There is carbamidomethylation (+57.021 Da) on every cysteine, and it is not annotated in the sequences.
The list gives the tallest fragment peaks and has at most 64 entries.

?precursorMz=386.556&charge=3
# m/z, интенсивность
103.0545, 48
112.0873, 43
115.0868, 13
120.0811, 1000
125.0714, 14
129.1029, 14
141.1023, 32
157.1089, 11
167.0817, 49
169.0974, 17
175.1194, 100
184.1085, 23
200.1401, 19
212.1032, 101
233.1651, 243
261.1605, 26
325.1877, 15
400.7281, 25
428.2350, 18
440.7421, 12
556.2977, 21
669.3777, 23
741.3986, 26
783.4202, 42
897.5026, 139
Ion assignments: imm R-NH3 112.0873, imm F 120.0811, y1-H2O 157.1089, y1 175.1194, internal-PN-CO 184.1085, internal-PN 212.1032, a2 233.1651, b2 261.1605, internal-LPN 325.1877, y6 2+ 400.7281, y3-NH3 428.2350, y7-NH3 2+ 440.7421, y4-NH3 556.2977, y5-NH3 669.3777, y6-NH3 783.4202, y7 897.5026
Matches:
* FLPNLQNRR, probability 90%
PTMs: none
Elemental formula: C51H84N18O13
Calculated monoisotopic mass: 1156.6465 Da
Cleavages seen: 3 of 8
Protein: Large ribosomal subunit protein bL28 (rpmB, Q0K7B2)
Residues: 29-37
Protein's organism: Cupriavidus necator

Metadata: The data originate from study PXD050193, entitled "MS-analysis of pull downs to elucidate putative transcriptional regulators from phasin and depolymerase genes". Sample source (organism): Cupriavidus necator H16. The sample: strain: Re2058/pCB113 (derived from H16); material: promoter pull-down eluate from crude protein extract; medium: mineral salts medium with canola oil and urea; treatment: promoter DNA pull-down. Proteins were digested with trypsin. Acquisition was done on Q Exactive HF. Peaks come from MaxQuant's processed lists, in which most multiply charged fragments are given as 1+.